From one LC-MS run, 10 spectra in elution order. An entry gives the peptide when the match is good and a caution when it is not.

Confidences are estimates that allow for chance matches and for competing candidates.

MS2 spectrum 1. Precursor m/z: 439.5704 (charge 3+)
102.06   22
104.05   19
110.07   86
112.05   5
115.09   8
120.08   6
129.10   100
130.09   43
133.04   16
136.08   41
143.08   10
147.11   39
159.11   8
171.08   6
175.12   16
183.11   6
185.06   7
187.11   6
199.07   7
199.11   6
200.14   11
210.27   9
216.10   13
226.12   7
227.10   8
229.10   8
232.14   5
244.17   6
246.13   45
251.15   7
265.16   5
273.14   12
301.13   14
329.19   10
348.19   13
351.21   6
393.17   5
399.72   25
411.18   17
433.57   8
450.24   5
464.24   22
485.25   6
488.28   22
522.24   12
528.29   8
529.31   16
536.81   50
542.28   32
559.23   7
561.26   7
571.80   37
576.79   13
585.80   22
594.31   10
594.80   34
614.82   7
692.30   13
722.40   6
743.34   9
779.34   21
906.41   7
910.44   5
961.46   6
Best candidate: NEPPRPAPQPGR with an M+1 precursor
How sure: moderate, 80%
Other contenders: AADRLRDEVGSK (very weak, 15%)
More than one sequence is compatible with the scan.
Peak labels (first sequence): 102.06 (Imm-E), 175.12 (y1+), 216.10 (a2+), 232.14 (y2+), 329.19 (y3+), 485.25 (b9-H2O++), 488.28 (y9++), 528.29 (y10-NH3++), 536.81 (y10++), 722.40 (y7+)

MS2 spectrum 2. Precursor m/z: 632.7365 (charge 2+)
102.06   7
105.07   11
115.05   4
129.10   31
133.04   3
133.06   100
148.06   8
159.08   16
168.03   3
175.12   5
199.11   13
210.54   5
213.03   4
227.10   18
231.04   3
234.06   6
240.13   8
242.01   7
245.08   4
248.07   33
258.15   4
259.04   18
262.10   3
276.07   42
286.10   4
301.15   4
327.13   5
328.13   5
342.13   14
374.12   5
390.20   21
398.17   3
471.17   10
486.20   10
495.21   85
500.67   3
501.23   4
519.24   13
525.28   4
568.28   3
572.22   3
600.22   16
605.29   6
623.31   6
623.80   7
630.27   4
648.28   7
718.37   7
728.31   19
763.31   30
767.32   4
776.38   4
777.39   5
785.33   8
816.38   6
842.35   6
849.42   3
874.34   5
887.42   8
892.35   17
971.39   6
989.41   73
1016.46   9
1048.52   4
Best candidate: no peptide assigned

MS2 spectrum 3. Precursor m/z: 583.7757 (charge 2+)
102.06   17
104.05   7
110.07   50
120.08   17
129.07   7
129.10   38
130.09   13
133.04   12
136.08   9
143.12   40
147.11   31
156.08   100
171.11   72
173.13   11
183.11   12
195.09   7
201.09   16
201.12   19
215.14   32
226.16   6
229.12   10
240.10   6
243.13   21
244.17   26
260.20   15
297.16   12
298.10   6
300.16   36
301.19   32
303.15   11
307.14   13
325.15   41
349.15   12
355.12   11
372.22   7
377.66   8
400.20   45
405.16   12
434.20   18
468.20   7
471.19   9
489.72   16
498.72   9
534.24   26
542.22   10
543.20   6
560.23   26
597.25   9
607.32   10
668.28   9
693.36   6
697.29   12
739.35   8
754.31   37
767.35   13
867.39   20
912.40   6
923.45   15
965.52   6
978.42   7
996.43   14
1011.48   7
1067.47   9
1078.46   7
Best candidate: VAELGHC[Carbamidomethyl]PFH
How sure: very strong, 99%
PTMs: carbamidomethylation on C7 | Monoisotopic mass: 1165.5339 Da | Precursor error: +2.6 ppm
Peak labels: 102.06 (Imm-E), 110.07 (Imm-H), 120.08 (Imm-F), 133.04 (Imm-C(cam)), 143.12 (a2+), 156.08 (y1+), 171.11 (b2+), 195.09 (int GH), 201.09 (int AE), 215.14 (int EL-CO), 243.13 (int EL), 298.10 (int HC[Carbamidomethyl]), 300.16 (b3+), 303.15 (y2+), 349.15 (y5++), 355.12 (int GHC[Carbamidomethyl]), 377.66 (y6++), 400.20 (y3+), 405.16 (int C[Carbamidomethyl]PF), 434.20 (y7++), 468.20 (int LGHC[Carbamidomethyl]), 489.72 (y8-H2O++), 498.72 (y8++), 534.24 (y9++), 542.22 (y4-H2O+), 560.23 (y4+), 607.32 (b6+), 697.29 (y5+), 754.31 (y6+), 767.35 (b7+), 867.39 (y7+), 978.42 (y8-H2O+), 996.43 (y8+), 1011.48 (b9+), 1067.47 (y9+)

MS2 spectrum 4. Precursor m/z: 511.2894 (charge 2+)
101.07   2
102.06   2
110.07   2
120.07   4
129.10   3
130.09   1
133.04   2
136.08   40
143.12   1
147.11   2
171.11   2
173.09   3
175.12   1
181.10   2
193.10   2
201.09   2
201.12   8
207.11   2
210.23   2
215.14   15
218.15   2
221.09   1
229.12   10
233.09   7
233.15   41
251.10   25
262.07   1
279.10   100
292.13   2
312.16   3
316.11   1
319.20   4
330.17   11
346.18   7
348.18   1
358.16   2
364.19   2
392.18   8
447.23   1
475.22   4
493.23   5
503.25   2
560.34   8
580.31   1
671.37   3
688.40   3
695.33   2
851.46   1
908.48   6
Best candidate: LGYQGAITAK
How sure: very strong, 98%
PTMs: none | Monoisotopic mass: 1020.5604 Da | Precursor error: +3.8 ppm
Peak labels: 101.07 (Imm-Q), 129.10 (y1-H2O+), 130.09 (y1-NH3+), 136.08 (Imm-Y), 143.12 (a2+), 147.11 (y1+), 171.11 (b2+), 201.12 (y2-NH3+), 218.15 (y2+), 319.20 (y3+), 560.34 (y6+), 671.37 (y7-NH3+), 688.40 (y7+), 851.46 (y8+), 908.48 (y9+)

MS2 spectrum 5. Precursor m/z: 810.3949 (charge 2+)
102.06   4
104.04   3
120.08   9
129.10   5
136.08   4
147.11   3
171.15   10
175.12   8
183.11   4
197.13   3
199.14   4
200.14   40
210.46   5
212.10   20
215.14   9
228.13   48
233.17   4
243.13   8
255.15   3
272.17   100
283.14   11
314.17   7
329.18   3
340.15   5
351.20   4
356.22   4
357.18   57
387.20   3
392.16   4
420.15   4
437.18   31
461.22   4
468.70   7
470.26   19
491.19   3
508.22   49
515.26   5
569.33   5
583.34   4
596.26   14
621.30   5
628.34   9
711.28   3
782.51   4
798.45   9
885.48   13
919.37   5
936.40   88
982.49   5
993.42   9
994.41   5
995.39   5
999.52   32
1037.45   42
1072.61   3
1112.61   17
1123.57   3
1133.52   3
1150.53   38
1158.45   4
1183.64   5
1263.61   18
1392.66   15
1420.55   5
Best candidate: none found

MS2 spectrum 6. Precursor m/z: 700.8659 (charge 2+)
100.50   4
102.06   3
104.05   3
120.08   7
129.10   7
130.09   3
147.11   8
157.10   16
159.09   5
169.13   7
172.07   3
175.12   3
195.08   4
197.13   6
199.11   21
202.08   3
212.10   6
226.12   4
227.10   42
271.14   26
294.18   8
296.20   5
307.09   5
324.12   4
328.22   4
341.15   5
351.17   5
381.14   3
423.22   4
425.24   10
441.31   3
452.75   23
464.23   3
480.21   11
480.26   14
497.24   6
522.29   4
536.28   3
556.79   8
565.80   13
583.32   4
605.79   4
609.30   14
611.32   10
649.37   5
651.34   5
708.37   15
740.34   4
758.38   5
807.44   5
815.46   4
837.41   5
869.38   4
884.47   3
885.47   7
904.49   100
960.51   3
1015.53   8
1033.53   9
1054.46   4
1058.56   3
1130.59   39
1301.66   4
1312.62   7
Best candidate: VGNPEPVVEWFK
How sure: very strong, 99%
PTMs: none | Monoisotopic mass: 1399.7136 Da | Precursor error: +2.6 ppm
Peak labels: 102.06 (Imm-E), 120.08 (Imm-F), 129.10 (a2+), 130.09 (y1-NH3+), 147.11 (y1+), 157.10 (b2+), 159.09 (Imm-W), 169.13 (int PV-CO), 172.07 (int GN), 197.13 (int PV), 199.11 (int PE-CO), 212.10 (int NP), 227.10 (int PE), 271.14 (b3+), 294.18 (y2+), 296.20 (int PVV), 341.15 (int NPE), 351.17 (b4-NH3+), 423.22 (int PEPV), 425.24 (int EPVV), 452.75 (y7++), 480.21 (b5-NH3+), 480.26 (y3+), 497.24 (b5+), 522.29 (int PEPVV), 556.79 (y9-H2O++), 565.80 (y9++), 609.30 (y4+), 611.32 (int PVVEW), 651.34 (y11++), 708.37 (y5+), 807.44 (y6+), 904.49 (y7+), 1015.53 (y8-H2O+), 1033.53 (y8+), 1130.59 (y9+), 1301.66 (y11+)

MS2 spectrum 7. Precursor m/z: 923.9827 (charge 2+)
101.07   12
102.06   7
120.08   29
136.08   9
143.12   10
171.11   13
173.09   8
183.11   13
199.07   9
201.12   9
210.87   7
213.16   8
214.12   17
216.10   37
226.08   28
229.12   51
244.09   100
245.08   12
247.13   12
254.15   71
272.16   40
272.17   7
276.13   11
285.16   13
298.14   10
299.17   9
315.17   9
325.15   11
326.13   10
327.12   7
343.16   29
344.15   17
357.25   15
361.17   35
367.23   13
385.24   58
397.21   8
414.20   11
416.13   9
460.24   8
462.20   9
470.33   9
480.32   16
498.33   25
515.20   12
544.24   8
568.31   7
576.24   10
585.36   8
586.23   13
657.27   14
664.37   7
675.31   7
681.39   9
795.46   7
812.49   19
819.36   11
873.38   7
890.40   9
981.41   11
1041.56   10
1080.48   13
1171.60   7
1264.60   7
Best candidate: TTVLLGNINDFQAVNEV
How sure: strong, 90%
PTMs: none | Monoisotopic mass: 1845.9472 Da | Precursor error: +2.0 ppm
Peak labels: 101.07 (Imm-Q), 102.06 (Imm-E), 120.08 (Imm-F), 229.12 (y2-H2O+), 247.13 (y2+), 285.16 (int LGN), 299.17 (int QAV), 343.16 (y3-H2O+), 344.15 (y3-NH3+), 361.17 (y3+), 414.20 (int AVNE), 460.24 (y4+), 462.20 (int DFQA), 585.36 (b6+), 681.39 (b7-H2O+), 795.46 (b8-NH3+), 812.49 (b8+), 1041.56 (b10+), 1171.60 (b11-NH3+)

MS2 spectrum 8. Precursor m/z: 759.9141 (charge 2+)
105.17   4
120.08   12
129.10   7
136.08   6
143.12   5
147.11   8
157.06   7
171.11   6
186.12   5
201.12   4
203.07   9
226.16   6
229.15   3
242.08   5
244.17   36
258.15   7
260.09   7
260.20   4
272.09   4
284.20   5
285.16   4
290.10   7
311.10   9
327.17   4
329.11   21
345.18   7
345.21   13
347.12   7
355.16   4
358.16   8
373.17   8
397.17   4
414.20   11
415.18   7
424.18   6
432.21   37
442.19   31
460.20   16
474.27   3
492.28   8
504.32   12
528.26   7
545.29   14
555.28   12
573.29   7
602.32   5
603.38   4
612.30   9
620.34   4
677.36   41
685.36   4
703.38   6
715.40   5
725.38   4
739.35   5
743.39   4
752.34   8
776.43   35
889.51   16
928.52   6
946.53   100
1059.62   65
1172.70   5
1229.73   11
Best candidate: SN[Deamidated]SGLLGLVGQFTPK
How sure: very strong, 99%
PTMs: deamidation on N2 | Monoisotopic mass: 1517.8090 Da | Precursor error: +3.1 ppm
Peak labels: 120.08 (Imm-F), 129.10 (y1-H2O+), 143.12 (int GL-CO), 147.11 (y1+), 171.11 (int GL), 203.07 (b2+), 226.16 (y2-H2O+), 242.08 (int N[Deamidated]SG-H2O), 244.17 (y2+), 258.15 (int SGL), 260.09 (int N[Deamidated]SG), 272.09 (b3-H2O+), 284.20 (int GLL), 285.16 (int VGQ), 290.10 (b3+), 329.11 (b4-H2O+), 345.21 (y3+), 347.12 (b4+), 373.17 (int N[Deamidated]SGL), 432.21 (a5+), 442.19 (b5-H2O+), 460.20 (b5+), 474.27 (y4-H2O+), 492.28 (y4+), 545.29 (a6+), 555.28 (b6-H2O+), 573.29 (b6+), 602.32 (y5-H2O+), 612.30 (b7-H2O+), 620.34 (y5+), 677.36 (y6+), 715.40 (a8+), 725.38 (b8-H2O+), 743.39 (b8+), 776.43 (y7+), 889.51 (y8+), 928.52 (y9-H2O+), 946.53 (y9+), 1059.62 (y10+), 1172.70 (y11+), 1229.73 (y12+)

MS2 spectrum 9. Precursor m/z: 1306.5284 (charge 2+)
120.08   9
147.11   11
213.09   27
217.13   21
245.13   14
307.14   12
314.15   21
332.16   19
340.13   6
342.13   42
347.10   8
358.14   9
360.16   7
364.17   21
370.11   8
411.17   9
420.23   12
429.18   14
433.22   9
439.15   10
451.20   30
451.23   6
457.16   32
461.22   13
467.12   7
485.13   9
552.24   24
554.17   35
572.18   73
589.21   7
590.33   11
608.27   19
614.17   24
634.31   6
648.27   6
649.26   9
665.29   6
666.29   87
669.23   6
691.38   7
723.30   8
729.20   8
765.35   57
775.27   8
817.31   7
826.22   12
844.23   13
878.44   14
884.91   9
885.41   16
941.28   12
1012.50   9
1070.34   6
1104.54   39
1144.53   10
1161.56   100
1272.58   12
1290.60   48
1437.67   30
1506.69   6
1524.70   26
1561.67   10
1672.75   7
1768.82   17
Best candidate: C[Pyro-carbamidomethyl]EPDEDDPFSFEGPEIVNTSGC[Carbamidomethyl]K
How sure: moderate, 70%
Other contenders: something else (very weak, 30%)
Peak labels: 120.08 (Imm-F), 147.11 (y1+), 213.09 (int PD), 217.13 (int PF-CO), 245.13 (int PF), 307.14 (y2+), 314.15 (int PFS-H2O), 332.16 (int PFS), 342.13 (int EPD), 360.16 (int DPF), 364.17 (y3+), 370.11 (b3+), 451.20 (y4+), 457.16 (int PDED), 467.12 (b4-H2O+), 485.13 (b4+), 552.24 (y5+), 572.18 (int PDEDD), 608.27 (int PFSFE), 614.17 (b5+), 648.27 (y6-H2O+), 649.26 (y6-NH3+), 665.29 (int PFSFEG), 666.29 (y6+), 669.23 (int PDEDDP), 729.20 (b6+), 765.35 (y7+), 826.22 (b7-H2O+), 844.23 (b7+), 878.44 (y8+), 884.91 (y16++), 885.41 (y16++ 13C), 941.28 (b8+), 1070.34 (b9-H2O+), 1104.54 (y10+), 1144.53 (y11-NH3+), 1161.56 (y11+), 1272.58 (y12-H2O+), 1290.60 (y12+), 1437.67 (y13+), 1506.69 (y14-H2O+), 1524.70 (y14+), 1768.82 (y16+)

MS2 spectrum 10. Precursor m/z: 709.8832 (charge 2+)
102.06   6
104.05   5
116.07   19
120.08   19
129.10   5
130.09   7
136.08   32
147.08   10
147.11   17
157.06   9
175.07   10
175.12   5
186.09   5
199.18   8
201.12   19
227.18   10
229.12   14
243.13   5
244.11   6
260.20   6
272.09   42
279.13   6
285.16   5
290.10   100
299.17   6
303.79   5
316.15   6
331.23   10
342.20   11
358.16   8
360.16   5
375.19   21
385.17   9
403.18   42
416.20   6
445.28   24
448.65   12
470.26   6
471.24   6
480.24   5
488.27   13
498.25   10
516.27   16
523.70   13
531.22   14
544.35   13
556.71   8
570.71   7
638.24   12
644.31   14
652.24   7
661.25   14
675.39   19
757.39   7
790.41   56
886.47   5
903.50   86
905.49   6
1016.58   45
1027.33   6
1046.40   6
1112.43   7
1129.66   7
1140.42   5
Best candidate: SSDLLLDMVNAIK
How sure: very strong, 99%
PTMs: none | Monoisotopic mass: 1417.7487 Da | Precursor error: +2.2 ppm
Peak labels: 104.05 (Imm-M), 129.10 (y1-H2O+), 130.09 (y1-NH3+), 147.08 (a2+), 147.11 (y1+), 157.06 (b2-H2O+), 175.07 (b2+), 186.09 (int NA), 199.18 (int LL-CO), 201.12 (int DL-CO), 227.18 (int LL), 229.12 (int DL), 260.20 (y2+), 272.09 (b3-H2O+), 285.16 (int VNA), 290.10 (b3+), 299.17 (int NAI), 316.15 (int SDL), 331.23 (y3+), 342.20 (int DLL), 360.16 (int LDM), 375.19 (a4+), 385.17 (b4-H2O+), 403.18 (b4+), 416.20 (int MVNA), 445.28 (y4+), 488.27 (a5+), 498.25 (b5-H2O+), 516.27 (b5+), 544.35 (y5+), 675.39 (y6+), 790.41 (y7+), 886.47 (y8-NH3+), 903.50 (y8+), 1016.58 (y9+), 1129.66 (y10+)

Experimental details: Derived from Actinia fragacea. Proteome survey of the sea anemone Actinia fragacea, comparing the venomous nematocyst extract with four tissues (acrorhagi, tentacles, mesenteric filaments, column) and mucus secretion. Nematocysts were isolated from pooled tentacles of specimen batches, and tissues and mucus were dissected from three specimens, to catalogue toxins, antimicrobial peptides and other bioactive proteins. Sample conditions: extract: SDT buffer protein extract, trypsin digest. Digested with trypsin. Setup: Q Exactive HF, HCD.